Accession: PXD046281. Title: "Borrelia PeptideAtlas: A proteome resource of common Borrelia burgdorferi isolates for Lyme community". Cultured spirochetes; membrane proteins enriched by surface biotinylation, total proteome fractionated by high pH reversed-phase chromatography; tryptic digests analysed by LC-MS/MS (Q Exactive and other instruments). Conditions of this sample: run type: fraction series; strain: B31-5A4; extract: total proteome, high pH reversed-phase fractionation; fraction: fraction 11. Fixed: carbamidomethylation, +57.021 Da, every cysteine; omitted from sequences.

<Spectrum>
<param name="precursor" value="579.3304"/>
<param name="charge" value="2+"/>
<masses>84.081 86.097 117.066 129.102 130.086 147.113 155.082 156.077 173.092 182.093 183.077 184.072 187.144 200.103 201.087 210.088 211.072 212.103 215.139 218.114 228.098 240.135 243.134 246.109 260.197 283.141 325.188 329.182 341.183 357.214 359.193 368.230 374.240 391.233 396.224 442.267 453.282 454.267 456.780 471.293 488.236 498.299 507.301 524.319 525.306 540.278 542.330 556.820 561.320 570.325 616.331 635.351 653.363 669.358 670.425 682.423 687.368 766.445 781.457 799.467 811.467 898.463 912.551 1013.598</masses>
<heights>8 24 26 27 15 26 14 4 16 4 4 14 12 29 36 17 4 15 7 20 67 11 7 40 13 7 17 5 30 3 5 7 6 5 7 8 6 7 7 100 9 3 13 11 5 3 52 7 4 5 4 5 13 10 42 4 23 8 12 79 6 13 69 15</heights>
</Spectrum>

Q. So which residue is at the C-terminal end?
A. K, lysine.

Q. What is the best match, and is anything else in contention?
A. (+42.01)-QGIIVVMDLK - 90%

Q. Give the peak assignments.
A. {"84.081": "K-NH3 immonium", "86.097": "L/I immonium", "129.102": "y1-H2O", "130.086": "y1-NH3", "147.113": "y1", "200.103": "a2", "210.088": "b2-H2O", "211.072": "b2-NH3", "228.098": "b2", "260.197": "y2", "341.183": "b3", "357.214": "y3-H2O", "454.267": "b4", "456.780": "y8-H2O++", "570.325": "precursor-H2O++", "898.463": "b8", "912.551": "y8-H2O"}